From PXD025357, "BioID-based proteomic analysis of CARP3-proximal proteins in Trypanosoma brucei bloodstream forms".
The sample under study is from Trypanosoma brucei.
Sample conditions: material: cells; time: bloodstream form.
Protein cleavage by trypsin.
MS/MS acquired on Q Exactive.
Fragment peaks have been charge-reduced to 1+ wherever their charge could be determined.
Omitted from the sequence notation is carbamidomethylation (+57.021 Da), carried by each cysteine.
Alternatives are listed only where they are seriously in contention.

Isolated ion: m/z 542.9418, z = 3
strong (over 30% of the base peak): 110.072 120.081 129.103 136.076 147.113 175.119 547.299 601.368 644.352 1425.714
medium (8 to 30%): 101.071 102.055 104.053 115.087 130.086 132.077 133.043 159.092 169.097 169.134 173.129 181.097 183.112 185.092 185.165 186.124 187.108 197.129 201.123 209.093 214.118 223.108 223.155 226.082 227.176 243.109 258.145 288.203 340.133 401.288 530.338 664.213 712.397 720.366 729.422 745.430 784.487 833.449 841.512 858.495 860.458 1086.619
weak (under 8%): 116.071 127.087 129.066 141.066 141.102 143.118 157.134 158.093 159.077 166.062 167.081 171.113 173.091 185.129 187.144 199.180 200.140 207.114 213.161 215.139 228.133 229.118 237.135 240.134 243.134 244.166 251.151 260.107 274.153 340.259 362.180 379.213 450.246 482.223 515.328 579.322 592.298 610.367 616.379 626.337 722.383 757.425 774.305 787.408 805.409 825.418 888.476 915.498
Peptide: QLHELTTCPPAGFR, probability 0.90
PTMs: only the fixed ones; Formula: C71H111N21O21S; Monoisotopic mass: 1625.7984 Da; Precursor mass error: +3.2 ppm; Explained intensity: 27%; Bond coverage: 6 of 13; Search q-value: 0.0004; Protein: Ubiquitin-conjugating enzyme E2, putative (Tb11.01.5790, Q382B7); Organism: Trypanosoma brucei; Neutral mass: 1625.804 Da; Stretches of unproven order: Q1-H3, E4-T6, T7-C8, A11-F13
Identified fragments:
a1 101.071
immonium E 102.055
immonium H 110.072
immonium F 120.081
immonium C(cam) 133.043
y1-NH3 158.093
y1 175.119
y5++ 274.153
b3-NH3 362.180
b3 379.213
y4 450.246
y5 547.299
y6 644.352
b6 722.383